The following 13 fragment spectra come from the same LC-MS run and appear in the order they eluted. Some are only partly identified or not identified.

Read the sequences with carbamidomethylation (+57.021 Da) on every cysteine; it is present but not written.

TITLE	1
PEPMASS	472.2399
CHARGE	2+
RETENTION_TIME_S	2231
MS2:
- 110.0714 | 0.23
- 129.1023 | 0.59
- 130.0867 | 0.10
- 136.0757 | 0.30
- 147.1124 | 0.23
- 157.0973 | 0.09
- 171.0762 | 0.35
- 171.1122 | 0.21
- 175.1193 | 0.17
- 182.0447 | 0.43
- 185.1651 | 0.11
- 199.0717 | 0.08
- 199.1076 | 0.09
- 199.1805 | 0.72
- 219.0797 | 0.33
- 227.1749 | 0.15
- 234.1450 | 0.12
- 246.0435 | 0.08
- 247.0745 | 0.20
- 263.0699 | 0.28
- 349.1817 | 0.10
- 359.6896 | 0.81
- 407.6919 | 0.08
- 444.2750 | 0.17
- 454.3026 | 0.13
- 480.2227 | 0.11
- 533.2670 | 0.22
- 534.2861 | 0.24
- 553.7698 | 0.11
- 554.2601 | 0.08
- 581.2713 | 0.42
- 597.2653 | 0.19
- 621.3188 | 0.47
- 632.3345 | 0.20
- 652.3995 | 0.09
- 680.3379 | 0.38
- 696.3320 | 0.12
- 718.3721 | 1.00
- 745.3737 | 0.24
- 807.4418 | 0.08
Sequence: TPPLDADSK (toss-up)
Annotation: {"y(1)-H2O": 129.1023, "y(1)-NH3": 130.0867, "y(1)": 147.1124, "a(2)": 171.1122, "b(2)": 199.1076, "y(2)": 234.1450, "y(7)": 745.3737}

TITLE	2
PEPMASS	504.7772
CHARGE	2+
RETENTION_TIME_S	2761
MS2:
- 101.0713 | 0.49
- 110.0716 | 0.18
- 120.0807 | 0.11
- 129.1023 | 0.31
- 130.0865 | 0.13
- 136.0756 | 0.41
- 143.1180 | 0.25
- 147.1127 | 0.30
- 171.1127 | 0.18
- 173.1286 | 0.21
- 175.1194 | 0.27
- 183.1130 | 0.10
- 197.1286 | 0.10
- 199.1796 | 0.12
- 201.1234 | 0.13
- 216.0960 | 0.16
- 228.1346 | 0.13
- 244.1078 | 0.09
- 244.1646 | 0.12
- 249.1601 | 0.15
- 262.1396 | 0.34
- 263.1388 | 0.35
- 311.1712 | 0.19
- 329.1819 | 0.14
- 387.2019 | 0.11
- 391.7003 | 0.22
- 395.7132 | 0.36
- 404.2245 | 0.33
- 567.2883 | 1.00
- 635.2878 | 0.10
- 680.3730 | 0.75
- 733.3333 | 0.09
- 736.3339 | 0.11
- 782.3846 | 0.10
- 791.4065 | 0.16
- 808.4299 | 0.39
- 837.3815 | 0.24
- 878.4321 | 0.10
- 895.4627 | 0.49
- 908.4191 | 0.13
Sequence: LSQIYTQR (near certain)
Theoretical neutral mass: 1007.5400 Da
Annotation: {"Q immonium": 101.0713, "Y immonium": 136.0756, "a(2)": 173.1286, "y(1)": 175.1194, "b(2)-H2O": 183.1130, "b(2)": 201.1234, "internal SQ": 216.0960, "b(3)-H2O": 311.1712, "b(3)": 329.1819, "y(3)-NH3": 387.2019, "y(6)-H2O 2+": 395.7132, "y(3)": 404.2245, "y(4)": 567.2883, "y(5)": 680.3730, "y(6)-NH3": 791.4065, "y(6)": 808.4299, "y(7)-NH3": 878.4321, "y(7)": 895.4627}

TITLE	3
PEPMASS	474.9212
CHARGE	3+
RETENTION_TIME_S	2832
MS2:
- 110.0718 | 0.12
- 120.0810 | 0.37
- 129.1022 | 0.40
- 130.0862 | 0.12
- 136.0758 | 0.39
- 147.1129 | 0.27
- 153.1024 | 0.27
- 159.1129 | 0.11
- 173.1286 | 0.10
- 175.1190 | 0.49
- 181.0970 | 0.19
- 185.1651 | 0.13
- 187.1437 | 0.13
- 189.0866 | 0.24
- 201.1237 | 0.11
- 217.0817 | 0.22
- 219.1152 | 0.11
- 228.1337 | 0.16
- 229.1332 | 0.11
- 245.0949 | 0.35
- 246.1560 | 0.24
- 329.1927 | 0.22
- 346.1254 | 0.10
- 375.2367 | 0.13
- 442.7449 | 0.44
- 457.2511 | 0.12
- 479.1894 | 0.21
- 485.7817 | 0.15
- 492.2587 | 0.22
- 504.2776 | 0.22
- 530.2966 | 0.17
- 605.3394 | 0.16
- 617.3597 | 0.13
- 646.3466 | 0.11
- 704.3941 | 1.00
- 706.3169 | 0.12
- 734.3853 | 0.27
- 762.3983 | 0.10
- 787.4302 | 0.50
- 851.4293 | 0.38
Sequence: TSTYPVKPLDSSK (likely)
Annotation: {"y(1)-H2O": 129.1022, "y(1)-NH3": 130.0862, "Y immonium": 136.0758, "y(1)": 147.1129, "b(2)": 189.0866, "y(9) 2+": 485.7817, "y(6)": 646.3466}

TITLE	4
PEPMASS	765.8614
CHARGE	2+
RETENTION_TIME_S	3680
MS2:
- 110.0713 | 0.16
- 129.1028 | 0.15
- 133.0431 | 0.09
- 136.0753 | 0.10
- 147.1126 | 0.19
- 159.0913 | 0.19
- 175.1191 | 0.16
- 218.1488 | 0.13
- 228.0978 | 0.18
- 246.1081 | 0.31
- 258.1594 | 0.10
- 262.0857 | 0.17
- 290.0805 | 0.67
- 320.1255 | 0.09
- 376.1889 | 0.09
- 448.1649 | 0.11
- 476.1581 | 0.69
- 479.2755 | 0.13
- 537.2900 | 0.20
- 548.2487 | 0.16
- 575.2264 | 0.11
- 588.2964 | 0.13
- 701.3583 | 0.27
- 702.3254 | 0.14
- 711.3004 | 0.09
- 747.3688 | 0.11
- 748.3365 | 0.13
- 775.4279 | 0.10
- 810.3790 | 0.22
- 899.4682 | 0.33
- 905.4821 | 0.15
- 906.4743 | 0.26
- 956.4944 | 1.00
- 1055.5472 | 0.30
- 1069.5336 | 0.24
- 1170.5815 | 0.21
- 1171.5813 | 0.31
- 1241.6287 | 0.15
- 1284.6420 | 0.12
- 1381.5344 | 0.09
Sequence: CEWVGPAGAGHYVK (very likely)
Theoretical neutral mass: 1529.7085 Da
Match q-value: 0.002
Annotation: {"H immonium": 110.0713, "y(1)-H2O": 129.1028, "a(1)": 133.0431, "Y immonium": 136.0753, "y(1)": 147.1126, "W immonium": 159.0913, "a(2)": 262.0857, "b(2)": 290.0805, "a(3)": 448.1649, "b(3)": 476.1581, "b(4)": 575.2264, "b(6)-H2O": 711.3004, "y(9)": 899.4682, "y(10)": 956.4944, "y(11)": 1055.5472, "y(12)": 1241.6287}

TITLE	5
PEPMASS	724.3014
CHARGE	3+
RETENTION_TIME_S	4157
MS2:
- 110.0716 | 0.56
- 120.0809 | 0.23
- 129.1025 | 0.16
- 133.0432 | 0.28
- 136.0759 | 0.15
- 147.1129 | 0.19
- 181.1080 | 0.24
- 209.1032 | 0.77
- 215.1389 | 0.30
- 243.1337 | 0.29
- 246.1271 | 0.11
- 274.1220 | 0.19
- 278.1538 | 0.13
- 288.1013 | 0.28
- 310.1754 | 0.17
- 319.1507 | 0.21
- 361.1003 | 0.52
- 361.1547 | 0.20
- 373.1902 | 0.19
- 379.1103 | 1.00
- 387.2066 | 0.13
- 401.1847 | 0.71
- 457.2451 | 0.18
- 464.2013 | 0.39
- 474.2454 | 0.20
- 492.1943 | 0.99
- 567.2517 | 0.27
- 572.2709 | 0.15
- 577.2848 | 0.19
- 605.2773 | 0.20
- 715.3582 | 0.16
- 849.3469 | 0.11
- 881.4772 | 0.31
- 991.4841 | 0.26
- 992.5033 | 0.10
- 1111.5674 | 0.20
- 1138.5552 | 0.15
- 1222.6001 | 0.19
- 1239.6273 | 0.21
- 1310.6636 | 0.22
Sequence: IEACGVCGSDIHCAAGHWGN (toss-up)
Annotation: {"H immonium": 110.0716, "C(cam) immonium": 133.0432, "a(2)": 215.1389, "b(2)": 243.1337, "y(16) 2+": 849.3469}

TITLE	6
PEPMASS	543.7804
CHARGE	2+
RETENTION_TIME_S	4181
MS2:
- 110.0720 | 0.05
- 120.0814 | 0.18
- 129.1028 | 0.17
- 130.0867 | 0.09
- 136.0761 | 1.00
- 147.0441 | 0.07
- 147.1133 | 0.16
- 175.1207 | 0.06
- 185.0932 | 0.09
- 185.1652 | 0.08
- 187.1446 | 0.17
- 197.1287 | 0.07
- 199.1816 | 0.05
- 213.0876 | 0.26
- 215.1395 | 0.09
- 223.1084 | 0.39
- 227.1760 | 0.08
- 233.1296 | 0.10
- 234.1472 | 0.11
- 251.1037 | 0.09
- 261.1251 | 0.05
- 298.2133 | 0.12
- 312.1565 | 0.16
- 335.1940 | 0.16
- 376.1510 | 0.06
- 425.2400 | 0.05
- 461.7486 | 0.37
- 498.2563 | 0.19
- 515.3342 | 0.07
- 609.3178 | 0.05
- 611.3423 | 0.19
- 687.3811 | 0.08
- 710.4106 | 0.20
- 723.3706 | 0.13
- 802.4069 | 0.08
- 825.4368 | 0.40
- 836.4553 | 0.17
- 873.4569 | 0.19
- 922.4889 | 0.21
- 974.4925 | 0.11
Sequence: SYINYEGLK (very likely)
Theoretical neutral mass: 1085.5393 Da
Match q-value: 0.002
Annotation: {"y(1)-H2O": 129.1028, "y(1)-NH3": 130.0867, "Y immonium": 136.0761, "y(1)": 147.1133, "a(2)": 223.1084, "b(2)": 251.1037, "y(6)": 723.3706, "y(7)": 836.4553}

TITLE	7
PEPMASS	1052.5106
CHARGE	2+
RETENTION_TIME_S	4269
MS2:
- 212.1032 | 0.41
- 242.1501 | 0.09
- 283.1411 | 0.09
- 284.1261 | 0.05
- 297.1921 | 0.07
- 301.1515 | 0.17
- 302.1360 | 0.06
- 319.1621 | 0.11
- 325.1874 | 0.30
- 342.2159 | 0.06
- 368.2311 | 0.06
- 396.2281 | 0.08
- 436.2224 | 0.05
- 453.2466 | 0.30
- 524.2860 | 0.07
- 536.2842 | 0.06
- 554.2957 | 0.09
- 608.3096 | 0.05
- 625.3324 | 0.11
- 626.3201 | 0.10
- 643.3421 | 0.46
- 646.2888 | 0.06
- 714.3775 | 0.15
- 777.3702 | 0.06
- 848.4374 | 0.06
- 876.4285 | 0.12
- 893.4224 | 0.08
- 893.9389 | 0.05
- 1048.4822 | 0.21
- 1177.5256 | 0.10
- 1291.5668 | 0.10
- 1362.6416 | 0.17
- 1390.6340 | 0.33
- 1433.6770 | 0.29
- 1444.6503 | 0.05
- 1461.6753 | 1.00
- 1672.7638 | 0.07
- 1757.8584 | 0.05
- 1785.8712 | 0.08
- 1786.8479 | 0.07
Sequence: RYGASAGNVGDEGGVAPNIQTA (very likely)
Theoretical neutral mass: 2102.9981 Da
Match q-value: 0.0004
Annotation: {"internal PN": 212.1032, "internal IQ": 242.1501, "internal APN": 283.1411, "y(3)-H2O": 301.1515, "y(3)-NH3": 302.1360, "y(3)": 319.1621, "internal PNI": 325.1874, "internal APNI": 396.2281, "internal PNIQ": 453.2466, "internal PNIQT": 554.2957, "y(6)-H2O": 625.3324, "y(6)-NH3": 626.3201, "y(6)": 643.3421, "b(14) 2+": 646.2888, "y(7)": 714.3775, "b(8)": 777.3702, "a(9)": 848.4374, "b(9)": 876.4285, "b(19) 2+": 893.4224, "b(11)": 1048.4822, "b(12)": 1177.5256, "b(14)": 1291.5668, "a(15)": 1362.6416, "b(15)": 1390.6340, "a(16)": 1433.6770, "b(16)-NH3": 1444.6503, "b(16)": 1461.6753, "b(18)": 1672.7638, "a(19)": 1757.8584, "b(19)": 1785.8712}

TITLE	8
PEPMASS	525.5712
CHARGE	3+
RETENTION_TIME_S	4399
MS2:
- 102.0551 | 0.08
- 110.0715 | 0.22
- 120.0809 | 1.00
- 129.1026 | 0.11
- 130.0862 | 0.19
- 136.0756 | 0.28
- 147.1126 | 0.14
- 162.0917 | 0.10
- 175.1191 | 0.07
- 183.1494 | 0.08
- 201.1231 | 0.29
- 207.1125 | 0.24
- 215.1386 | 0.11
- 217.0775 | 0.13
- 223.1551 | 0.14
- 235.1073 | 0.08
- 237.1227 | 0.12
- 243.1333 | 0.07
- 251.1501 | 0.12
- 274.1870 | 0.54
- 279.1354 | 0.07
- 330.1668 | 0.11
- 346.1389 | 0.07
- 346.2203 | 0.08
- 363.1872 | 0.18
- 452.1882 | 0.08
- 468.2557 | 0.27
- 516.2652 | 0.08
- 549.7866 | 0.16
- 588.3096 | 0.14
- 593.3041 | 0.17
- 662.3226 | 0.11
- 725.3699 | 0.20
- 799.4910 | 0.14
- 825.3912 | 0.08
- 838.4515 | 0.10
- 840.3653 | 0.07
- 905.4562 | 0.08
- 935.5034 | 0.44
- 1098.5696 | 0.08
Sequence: DITYNGASW[Trp->Kynurenin]EEGTK (long shot)
Annotation: {"E immonium": 102.0551, "y(1)-H2O": 129.1026, "y(1)-NH3": 130.0862, "Y immonium": 136.0756, "y(1)": 147.1126, "a(2)": 201.1231, "b(3)": 330.1668, "y(7)": 840.3653}

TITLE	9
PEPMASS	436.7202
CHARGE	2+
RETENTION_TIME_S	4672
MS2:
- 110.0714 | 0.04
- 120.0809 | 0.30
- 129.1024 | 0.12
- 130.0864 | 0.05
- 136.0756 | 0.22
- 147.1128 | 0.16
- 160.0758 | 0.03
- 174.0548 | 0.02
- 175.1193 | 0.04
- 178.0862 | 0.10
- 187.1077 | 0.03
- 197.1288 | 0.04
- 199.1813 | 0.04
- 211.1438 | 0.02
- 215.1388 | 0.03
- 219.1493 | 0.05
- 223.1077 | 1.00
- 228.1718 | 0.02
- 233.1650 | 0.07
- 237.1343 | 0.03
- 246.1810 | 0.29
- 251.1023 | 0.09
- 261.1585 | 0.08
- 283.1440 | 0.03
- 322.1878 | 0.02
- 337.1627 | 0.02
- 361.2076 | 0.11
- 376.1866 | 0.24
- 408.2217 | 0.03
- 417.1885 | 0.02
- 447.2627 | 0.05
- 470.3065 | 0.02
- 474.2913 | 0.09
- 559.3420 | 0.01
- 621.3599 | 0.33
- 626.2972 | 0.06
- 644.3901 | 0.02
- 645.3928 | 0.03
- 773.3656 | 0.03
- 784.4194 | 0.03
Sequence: VFSMFGGK (very likely)
Theoretical neutral mass: 871.4262 Da
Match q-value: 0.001
Annotation: {"F immonium": 120.0809, "y(1)-H2O": 129.1024, "y(1)-NH3": 130.0864, "y(1)": 147.1128, "y(2)-NH3": 187.1077, "a(2)": 219.1493, "y(3)": 261.1585, "y(4)": 408.2217, "y(6)": 626.2972, "y(7)": 773.3656}

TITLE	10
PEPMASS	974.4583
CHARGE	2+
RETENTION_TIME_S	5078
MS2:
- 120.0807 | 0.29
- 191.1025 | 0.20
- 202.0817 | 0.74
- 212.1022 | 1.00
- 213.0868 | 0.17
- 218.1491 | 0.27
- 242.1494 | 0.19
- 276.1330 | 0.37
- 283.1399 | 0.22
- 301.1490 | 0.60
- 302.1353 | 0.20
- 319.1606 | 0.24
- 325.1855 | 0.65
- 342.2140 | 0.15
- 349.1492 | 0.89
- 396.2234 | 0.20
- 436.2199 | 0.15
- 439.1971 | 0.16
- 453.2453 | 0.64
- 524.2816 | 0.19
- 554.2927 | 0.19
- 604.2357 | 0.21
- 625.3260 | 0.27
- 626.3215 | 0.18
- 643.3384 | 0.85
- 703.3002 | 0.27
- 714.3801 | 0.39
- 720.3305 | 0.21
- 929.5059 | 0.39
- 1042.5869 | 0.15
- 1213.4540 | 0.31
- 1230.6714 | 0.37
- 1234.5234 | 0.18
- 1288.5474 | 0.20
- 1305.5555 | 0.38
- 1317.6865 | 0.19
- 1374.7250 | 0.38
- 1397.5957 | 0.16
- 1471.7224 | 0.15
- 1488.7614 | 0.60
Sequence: YGASAGNVGDEGGVAPNIQTA (very likely)
Theoretical neutral mass: 1946.8970 Da
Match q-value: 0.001
Annotation: {"y(2)": 191.1025, "internal APN": 283.1399, "y(3)-H2O": 301.1490, "y(3)-NH3": 302.1353, "y(3)": 319.1606, "internal PNI": 325.1855, "internal APNI": 396.2234, "internal PNIQ": 453.2453, "internal PNIQT": 554.2927, "b(7)-NH3": 604.2357, "y(6)-H2O": 625.3260, "y(6)-NH3": 626.3215, "y(6)": 643.3384, "b(8)-NH3": 703.3002, "y(7)": 714.3801, "b(8)": 720.3305, "b(14)": 1234.5234, "b(15)-NH3": 1288.5474, "b(15)": 1305.5555}

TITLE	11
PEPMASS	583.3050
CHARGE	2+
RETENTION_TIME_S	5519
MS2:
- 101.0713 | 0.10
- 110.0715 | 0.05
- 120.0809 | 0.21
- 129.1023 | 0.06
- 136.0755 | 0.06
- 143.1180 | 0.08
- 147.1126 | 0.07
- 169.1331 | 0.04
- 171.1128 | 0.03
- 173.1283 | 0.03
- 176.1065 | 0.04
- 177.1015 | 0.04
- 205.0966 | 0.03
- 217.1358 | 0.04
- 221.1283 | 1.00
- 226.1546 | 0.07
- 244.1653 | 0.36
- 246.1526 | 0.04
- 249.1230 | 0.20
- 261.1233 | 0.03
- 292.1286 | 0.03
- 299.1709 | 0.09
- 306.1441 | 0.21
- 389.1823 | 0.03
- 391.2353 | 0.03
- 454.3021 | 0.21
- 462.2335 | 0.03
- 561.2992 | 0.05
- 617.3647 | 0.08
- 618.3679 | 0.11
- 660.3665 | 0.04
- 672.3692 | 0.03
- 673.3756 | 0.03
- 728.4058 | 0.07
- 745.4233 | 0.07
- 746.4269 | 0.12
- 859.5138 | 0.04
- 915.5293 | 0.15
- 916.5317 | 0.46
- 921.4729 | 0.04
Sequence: LMNFVSIDAR (likely)
Annotation: {"F immonium": 120.0809, "a(2)": 217.1358, "y(2)": 246.1526, "y(5)": 561.2992, "y(6)": 660.3665, "y(8)": 921.4729}

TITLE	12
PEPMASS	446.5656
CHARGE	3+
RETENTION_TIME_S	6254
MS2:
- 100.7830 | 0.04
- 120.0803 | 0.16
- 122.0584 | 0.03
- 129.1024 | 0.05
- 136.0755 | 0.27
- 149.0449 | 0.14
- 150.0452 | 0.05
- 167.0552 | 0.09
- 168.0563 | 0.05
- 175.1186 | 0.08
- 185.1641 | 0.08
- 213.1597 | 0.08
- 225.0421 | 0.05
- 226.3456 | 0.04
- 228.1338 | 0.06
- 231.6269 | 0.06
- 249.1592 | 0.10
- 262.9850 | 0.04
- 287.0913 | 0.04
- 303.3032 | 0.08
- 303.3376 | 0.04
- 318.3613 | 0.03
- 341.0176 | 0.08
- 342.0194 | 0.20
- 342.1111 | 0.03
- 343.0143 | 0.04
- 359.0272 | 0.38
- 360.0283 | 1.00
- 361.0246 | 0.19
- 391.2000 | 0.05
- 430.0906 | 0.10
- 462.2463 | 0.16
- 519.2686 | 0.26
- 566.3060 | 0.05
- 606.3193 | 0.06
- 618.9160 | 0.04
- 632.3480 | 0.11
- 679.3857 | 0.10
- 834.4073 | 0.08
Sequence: GGLYLSDIGPW[Trp->Kynurenin]R (very likely)
Theoretical neutral mass: 1336.6776 Da
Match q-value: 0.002
Annotation: {"Y immonium": 136.0755, "y(1)": 175.1186, "b(3)": 228.1338, "y(3) 2+": 231.6269, "b(4)": 391.2000, "y(3)": 462.2463, "y(4)": 519.2686, "y(5)": 632.3480, "y(7)": 834.4073}

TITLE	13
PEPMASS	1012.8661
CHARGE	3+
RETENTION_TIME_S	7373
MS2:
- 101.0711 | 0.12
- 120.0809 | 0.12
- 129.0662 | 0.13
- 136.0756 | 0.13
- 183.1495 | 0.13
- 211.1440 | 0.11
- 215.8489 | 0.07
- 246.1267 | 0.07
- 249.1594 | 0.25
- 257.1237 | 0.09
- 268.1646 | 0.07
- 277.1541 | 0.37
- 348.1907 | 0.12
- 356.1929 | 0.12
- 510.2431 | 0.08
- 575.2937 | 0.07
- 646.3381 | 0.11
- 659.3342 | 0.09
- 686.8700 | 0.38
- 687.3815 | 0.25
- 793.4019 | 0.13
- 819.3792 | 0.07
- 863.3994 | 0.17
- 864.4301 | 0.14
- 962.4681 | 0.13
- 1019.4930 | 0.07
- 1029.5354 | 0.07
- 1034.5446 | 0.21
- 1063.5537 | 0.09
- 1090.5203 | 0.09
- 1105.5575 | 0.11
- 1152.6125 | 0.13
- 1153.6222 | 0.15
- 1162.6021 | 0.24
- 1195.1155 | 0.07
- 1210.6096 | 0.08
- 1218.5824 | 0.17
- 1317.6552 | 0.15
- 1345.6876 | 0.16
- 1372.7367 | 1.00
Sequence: LYAPGFYGGNGIVGAQVPLGAGLAFAHQYK (very likely)
Theoretical neutral mass: 3035.5658 Da
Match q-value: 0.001
Annotation: {"Q immonium": 101.0711, "F immonium": 120.0809, "internal GA": 129.0662, "Y immonium": 136.0756, "internal PL-CO": 183.1495, "internal PL": 211.1440, "a(2)": 249.1594, "internal GAQ": 257.1237, "internal PLG": 268.1646, "b(2)": 277.1541, "b(3)": 348.1907, "internal VGAQ": 356.1929, "y(4)": 575.2937, "y(5)": 646.3381, "y(13) 2+": 686.8700, "y(6)": 793.4019, "y(7)": 864.4301, "y(9)": 1034.5446, "y(10)": 1105.5575, "y(11)": 1162.6021, "b(12)": 1210.6096, "y(13)": 1372.7367}

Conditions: Digested with trypsin. Fragmented using HCD.